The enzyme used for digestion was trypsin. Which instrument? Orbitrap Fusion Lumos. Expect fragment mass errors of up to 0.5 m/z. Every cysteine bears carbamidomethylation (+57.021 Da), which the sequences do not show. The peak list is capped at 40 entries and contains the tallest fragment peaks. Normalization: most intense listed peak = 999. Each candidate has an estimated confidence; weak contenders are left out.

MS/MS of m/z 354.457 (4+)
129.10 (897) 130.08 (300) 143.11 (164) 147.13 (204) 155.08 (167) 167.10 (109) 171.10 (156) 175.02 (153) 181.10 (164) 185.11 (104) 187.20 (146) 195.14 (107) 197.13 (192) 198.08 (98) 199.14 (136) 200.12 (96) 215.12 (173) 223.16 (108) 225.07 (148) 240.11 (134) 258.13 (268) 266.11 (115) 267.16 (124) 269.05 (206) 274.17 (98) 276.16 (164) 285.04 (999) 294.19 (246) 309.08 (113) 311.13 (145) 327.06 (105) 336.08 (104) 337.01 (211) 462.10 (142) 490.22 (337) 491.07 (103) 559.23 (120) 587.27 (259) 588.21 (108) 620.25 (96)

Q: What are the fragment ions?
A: 147.13 -> y1 +K; 276.16 -> y2 +E; 195.14 -> y3++ +L; 490.22 -> y4 +T; 155.08 -> b2 +PG; 311.13 -> b3 +R; 129.10 -> y1-H2O; 258.13 -> y2-H2O; 559.23 -> a5; 587.27 -> y5 or b5; 491.07 -> y4 M+1

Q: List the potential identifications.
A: PGRFELKPTLEK, probability 0.99

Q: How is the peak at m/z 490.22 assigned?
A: m/z 490.22 represents y4, namely the last 4 residues (TLEK), charge 1+.

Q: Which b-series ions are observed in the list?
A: b2 and b3.